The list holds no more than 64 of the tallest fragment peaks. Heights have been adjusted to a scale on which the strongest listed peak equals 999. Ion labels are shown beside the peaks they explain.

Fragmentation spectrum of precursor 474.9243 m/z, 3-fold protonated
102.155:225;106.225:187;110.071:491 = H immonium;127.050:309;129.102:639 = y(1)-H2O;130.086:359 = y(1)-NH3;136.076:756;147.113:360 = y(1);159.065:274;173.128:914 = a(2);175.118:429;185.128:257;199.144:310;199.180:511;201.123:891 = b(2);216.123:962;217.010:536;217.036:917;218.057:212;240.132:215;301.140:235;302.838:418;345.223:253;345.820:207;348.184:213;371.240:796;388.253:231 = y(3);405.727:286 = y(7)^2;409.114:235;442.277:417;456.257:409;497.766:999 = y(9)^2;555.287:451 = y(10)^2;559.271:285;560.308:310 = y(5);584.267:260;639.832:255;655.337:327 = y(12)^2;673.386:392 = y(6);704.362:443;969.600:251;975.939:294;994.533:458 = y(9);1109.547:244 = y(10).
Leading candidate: LSLDPSHIGDLQK
Certainty: 0.99
Modified residues: none; Elemental formula: C62H103N17O21; Theoretical neutral mass: 1421.7514 Da; Precursor mass error: -0.3 ppm; Protein's organism: Mus musculus

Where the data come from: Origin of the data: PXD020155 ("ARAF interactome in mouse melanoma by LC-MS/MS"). The sample originates from Mus musculus. Recorded for this sample: strain: NRAS-mutated mouse melanoma cells; material: cultured melanoma cells; medium: HAM F-12 with 10% fetal bovine serum; extract: anti-ARAF immunoprecipitation, on-bead tryptic digest. The peptides come from proteins digested with trypsin. MS2 spectra: HCD, acquired on Q Exactive HF-X.